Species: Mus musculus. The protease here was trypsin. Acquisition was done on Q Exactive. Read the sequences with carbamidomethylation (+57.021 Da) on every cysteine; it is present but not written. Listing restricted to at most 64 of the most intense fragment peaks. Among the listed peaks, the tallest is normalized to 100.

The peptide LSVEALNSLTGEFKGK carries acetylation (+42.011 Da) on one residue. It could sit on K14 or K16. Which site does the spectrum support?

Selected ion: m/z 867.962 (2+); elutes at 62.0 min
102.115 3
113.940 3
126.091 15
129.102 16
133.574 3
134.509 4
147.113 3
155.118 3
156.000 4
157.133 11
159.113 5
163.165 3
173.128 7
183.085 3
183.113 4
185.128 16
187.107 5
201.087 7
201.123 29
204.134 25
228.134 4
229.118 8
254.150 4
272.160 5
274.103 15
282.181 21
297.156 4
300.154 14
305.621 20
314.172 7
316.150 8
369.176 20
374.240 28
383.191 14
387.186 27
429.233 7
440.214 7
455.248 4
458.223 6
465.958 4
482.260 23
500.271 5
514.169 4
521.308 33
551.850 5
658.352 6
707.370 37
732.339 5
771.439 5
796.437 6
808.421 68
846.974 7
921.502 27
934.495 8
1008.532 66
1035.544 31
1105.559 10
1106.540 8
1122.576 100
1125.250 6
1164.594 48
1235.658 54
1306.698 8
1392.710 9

Ion(s) y1 at 147.113 and y2 at 204.134: match for K14, no match for K16. Position of the modification: K14. Written out: LSVEALNSLTGEFK[Acetyl]GK.

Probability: 99%
Fragment ions:
m/z 1122.576: y10
m/z 808.421: y7
m/z 1008.532: y9
m/z 1235.658: y11
m/z 707.370: y6
m/z 521.308: y4
m/z 201.123: b2
m/z 374.240: y3
m/z 921.502: y8
m/z 387.186: SVEA internal
m/z 204.134: y2
m/z 482.260: b5-H2O
m/z 282.181: b3-H2O
m/z 129.102: y1-H2O
m/z 185.128: AL internal
m/z 126.091: imm(K(ac)-NH3)
m/z 300.154: VEA internal
m/z 157.133: AL-CO internal
m/z 1105.559: y10-NH3
m/z 1306.698: y12
m/z 316.150: SVE internal
m/z 229.118: VE internal
m/z 173.128: a2
m/z 429.233: b4
m/z 314.172: EAL internal
m/z 201.087: EA internal
m/z 187.107: y2-NH3
m/z 272.160: LTG internal
m/z 500.271: b5
m/z 228.134: LN internal
m/z 183.113: b2-H2O
m/z 254.150: LTG-H2O internal
m/z 147.113: y1